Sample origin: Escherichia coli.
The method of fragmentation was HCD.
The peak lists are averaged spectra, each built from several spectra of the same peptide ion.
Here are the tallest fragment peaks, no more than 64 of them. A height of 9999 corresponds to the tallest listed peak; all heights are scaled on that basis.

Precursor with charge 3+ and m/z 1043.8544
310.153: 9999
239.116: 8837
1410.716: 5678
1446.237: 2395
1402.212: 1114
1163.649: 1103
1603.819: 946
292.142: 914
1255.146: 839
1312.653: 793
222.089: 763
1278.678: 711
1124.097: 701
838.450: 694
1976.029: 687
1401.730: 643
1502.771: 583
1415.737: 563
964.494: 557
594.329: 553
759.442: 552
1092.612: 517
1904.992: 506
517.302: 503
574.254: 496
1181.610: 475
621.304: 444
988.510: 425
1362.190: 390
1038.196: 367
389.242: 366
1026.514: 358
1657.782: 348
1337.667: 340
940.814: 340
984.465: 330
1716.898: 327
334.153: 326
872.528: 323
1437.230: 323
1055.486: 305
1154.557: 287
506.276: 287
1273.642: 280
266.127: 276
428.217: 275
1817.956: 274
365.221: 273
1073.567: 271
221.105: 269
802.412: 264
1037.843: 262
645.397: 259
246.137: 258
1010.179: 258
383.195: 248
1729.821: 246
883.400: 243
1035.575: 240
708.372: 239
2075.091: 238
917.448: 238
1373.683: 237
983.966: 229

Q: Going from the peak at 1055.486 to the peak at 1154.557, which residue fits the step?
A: The two peaks differ by 99.071; this matches valine (V), residue mass 99.068.

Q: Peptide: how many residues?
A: It contains 29 residues.

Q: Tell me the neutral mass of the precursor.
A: The neutral mass is 3128.541 Da, from (m/z − 1.00728) × 3.

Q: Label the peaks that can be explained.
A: 310.15 = b3; 239.12 = b2; 1410.72 = y26^2+; 1446.24 = y27^2+; 1402.21 = y26-17^2+; 1163.65 = y10; 1603.82 = y14; 292.14 = b3-18; 1255.15 = y23^2+; 1278.68 = y11; 1124.10 = y21^2+; 1976.03 = y18; 1502.77 = y13; 1415.74 = y12; 964.49 = y27^3+; 759.44 = y6; 1092.61 = y9; 1904.99 = y17; 517.30 = y4; 574.25 = PVDFD internal; 1181.61 = y22^2+; 621.30 = b6; 988.51 = y18^2+; 1362.19 = y25^2+; 1038.20 = precursor-17^3+; 389.24 = y3; 940.81 = y26^3+; 984.47 = b19^2+ isotope; 1716.90 = y15; 872.53 = y7; 1437.23 = y27-18^2+; 1055.49 = b10; 1154.56 = b11; 506.28 = b5; 1817.96 = y16; 1073.57 = y20^2+; 221.11 = b2-18; 802.41 = y14^2+; 645.40 = y5; 1010.18 = y28^3+; 383.20 = APVD internal; 883.40 = b8; 708.37 = y12^2+; 2075.09 = y19; 917.45 = b18-18^2+; 983.97 = b19^2+

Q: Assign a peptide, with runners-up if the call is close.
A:
* THAPVDFDTAVASTITSHDAGYINKQLEK, 99%